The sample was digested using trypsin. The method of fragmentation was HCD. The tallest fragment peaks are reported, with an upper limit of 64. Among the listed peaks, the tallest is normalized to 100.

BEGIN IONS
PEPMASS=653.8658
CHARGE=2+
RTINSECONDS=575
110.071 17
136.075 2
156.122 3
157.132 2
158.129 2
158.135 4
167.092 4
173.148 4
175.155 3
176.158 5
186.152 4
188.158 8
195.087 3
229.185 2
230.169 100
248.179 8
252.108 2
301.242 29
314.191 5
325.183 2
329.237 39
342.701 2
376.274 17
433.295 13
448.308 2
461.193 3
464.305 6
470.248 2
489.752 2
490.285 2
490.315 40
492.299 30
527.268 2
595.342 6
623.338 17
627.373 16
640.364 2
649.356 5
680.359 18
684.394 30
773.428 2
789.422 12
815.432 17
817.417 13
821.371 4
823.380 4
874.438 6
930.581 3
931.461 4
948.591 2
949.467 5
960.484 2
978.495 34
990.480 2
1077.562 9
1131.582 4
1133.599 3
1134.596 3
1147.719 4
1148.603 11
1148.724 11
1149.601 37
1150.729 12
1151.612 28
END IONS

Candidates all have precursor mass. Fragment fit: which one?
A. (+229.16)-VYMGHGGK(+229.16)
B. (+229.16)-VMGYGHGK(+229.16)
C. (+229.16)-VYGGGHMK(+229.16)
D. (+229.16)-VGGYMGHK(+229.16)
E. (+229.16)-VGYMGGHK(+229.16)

A. Number of matched b and y ions: 17 for A, 10 for B, 7 for C, 5 for D and 8 for E.

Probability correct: 99%
Fragment assignments: 110.07 [imm(H)], 136.08 [imm(Y)], 167.09 [internal GH-CO], 195.09 [internal GH], 230.17 [whole tag], 252.11 [internal GHG], 301.24 [a1], 314.19 [y4²⁺], 329.24 [b1], 342.70 [y5²⁺], 376.27 [y1], 433.30 [y2], 464.31 [a2], 489.75 [y7²⁺], 490.32 [y3], 492.30 [b2], 595.34 [a3], 623.34 [b3], 627.37 [y4], 680.36 [b4], 684.39 [y5], 789.42 [a5], 815.43 [y6], 817.42 [b5], 874.44 [b6], 931.46 [b7], 978.50 [y7]